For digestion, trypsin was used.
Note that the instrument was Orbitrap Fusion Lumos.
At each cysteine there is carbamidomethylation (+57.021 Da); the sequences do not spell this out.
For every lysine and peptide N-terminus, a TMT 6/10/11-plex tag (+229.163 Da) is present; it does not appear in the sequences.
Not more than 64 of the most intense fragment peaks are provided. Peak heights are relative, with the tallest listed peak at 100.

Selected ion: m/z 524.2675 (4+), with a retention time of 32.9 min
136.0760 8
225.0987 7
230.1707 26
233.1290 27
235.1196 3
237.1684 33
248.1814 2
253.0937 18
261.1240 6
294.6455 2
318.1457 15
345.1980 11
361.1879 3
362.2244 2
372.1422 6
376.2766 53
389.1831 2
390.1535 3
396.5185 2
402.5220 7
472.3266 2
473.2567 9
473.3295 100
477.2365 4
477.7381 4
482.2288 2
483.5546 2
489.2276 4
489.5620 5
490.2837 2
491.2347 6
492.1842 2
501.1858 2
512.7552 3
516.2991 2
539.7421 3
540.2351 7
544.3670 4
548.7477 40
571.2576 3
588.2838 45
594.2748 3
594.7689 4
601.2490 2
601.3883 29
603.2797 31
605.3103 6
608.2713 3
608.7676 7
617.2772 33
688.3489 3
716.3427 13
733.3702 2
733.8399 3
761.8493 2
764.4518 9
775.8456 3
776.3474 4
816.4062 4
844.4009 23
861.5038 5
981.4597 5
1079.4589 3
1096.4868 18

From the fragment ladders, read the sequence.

Charge 4+ and m/z 524.2675 put the neutral mass of the precursor at 2093.041 Da.

Beginning at water plus a proton (19.018), read the y ions from the C-terminus:
y1 376.2766: +357.2588 = K(+229.16)
y2 473.3295: +97.0529 = P
y3 544.3670: +71.0375 = A
y4 601.3883: +57.0213 = G
y5 764.4518: +163.0635 = Y
y6 861.5038: +97.0520 = P
Step from the last y ion to MH+: 1232.54 = a gap, left open

The b ions, taken from the N-terminus, build up from a proton (1.007):
b1 345.1980: +344.1907 = D with the terminal +229.16
b2 473.2567: +128.0587 = Q
b3 588.2838: +115.0271 = D
b4 716.3427: +128.0589 = Q
b5 844.4009: +128.0582 = Q
b6 981.4597: +137.0588 = H
b7 1096.4868: +115.0271 = D

From b 1096.4868, y 861.5038 and the neutral mass: 137.06 = H

Sequence matched: DQDQQHDHPYGAPK (theoretical mass 2093.033 Da).

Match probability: 99%
Explained peaks: 136.0760 = imm(Y), 225.0987 = internal HD-CO, 230.1707 = whole tag, 233.1290 = internal PY-CO, 235.1196 = internal HP, 237.1684 = y2^2+, 253.0937 = internal HD, 261.1240 = internal PY, 318.1457 = internal PYG, 345.1980 = b1, 376.2766 = y1, 389.1831 = internal PYGA, 390.1535 = internal HDH, 473.2567 = b2, 473.3295 = y2, 482.2288 = b6-H2O^2+, 491.2347 = b6^2+, 539.7421 = b7-H2O^2+, 540.2351 = b7-NH3^2+, 544.3670 = y3, 548.7477 = b7^2+, 571.2576 = b3-NH3, 588.2838 = b3, 601.3883 = y4, 608.2713 = b8-H2O^2+, 608.7676 = b8-NH3^2+, 617.2772 = b8^2+, 688.3489 = a4, 716.3427 = b4, 764.4518 = y5, 775.8456 = b11^2+, 776.3474 = b11^2+ isotope, 816.4062 = a5, 844.4009 = b5, 861.5038 = y6, 981.4597 = b6, 1079.4589 = b7-NH3, 1096.4868 = b7